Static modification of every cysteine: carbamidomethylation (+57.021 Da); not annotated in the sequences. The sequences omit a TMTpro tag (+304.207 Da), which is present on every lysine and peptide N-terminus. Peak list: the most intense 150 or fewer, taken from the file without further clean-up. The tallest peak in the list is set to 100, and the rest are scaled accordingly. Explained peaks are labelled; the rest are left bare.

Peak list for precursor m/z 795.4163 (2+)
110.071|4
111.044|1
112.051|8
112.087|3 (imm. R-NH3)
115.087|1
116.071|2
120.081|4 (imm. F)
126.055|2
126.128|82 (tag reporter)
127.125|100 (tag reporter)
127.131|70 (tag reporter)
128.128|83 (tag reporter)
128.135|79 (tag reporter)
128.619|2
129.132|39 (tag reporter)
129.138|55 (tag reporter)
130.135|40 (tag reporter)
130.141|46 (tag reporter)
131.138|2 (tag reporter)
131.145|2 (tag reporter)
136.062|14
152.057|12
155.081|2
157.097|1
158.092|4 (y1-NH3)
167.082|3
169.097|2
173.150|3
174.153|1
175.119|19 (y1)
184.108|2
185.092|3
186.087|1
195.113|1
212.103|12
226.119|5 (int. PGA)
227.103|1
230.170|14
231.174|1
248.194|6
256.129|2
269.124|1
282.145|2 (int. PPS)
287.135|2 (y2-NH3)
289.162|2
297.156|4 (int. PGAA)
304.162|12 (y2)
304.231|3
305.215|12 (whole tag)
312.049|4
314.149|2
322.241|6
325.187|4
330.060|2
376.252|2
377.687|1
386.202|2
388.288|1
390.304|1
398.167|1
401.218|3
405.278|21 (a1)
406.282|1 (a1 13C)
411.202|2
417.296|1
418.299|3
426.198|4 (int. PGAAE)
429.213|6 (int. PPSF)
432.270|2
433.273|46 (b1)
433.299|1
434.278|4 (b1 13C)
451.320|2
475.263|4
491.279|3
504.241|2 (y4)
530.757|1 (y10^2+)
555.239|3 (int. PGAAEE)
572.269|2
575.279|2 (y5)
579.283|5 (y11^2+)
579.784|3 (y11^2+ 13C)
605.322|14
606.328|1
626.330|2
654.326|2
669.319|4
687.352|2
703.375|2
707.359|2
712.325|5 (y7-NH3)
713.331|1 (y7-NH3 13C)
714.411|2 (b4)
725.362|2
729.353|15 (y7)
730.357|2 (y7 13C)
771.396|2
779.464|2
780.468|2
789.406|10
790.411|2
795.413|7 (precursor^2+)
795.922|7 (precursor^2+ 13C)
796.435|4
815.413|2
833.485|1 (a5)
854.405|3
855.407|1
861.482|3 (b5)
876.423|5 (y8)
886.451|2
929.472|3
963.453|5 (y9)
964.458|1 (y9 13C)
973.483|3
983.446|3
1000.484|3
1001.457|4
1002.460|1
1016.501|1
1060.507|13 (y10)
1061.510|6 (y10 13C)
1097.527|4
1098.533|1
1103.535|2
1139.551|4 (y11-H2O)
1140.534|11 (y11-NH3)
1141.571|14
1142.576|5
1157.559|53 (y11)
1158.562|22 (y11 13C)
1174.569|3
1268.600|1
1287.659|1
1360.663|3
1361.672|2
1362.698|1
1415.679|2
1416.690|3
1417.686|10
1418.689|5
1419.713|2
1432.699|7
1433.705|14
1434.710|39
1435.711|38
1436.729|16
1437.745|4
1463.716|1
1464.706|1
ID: QPPSFPGAAEER
Posterior probability: 0.99
Mods: only the fixed ones
Chemical formula: C64[13C]7H109N17[15N]2O22
Calculated monoisotopic mass: 1588.8170 Da
Precursor mass error: +0.7 ppm
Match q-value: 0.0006
Protein: General transcription factor 3C polypeptide 1 (GTF3C1, Q12789)
Residues: 531-542
Species: Homo sapiens
Order not fixed by the main ion series: P6-G7, A9-E10

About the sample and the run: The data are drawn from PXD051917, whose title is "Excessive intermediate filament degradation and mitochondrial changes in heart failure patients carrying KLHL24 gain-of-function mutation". The sample analysed here came from Homo sapiens. Digest: trypsin. Instrument and fragmentation method: Orbitrap Exploris 480, HCD.